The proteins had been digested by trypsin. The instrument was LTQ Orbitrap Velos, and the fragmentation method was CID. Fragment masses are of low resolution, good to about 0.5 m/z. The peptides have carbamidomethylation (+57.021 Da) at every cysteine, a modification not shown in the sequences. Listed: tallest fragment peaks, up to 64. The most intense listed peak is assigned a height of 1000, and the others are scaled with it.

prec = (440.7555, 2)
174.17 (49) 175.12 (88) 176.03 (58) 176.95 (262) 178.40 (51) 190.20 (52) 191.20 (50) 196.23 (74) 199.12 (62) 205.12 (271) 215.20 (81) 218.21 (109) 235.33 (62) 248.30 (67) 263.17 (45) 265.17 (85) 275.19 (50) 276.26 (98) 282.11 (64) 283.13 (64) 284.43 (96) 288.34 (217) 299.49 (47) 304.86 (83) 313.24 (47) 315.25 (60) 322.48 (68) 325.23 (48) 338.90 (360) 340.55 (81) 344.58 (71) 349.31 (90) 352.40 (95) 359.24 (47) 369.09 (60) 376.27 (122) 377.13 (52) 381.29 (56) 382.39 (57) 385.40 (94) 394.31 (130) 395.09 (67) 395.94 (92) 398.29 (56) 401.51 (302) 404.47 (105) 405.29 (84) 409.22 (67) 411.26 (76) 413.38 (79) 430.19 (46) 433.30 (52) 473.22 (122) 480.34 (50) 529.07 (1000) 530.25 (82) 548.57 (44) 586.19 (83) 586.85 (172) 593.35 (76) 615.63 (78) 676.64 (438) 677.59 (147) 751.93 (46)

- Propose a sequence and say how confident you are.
  GM[+15.9949]FKLLR, probable

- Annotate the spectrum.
  y1 175.12, b2 205.12, y2 288.34, y5(2+) 338.90, b3 352.40, y3 401.51, b4 480.34, b5 593.35, y5 676.64, y5 M+1 677.59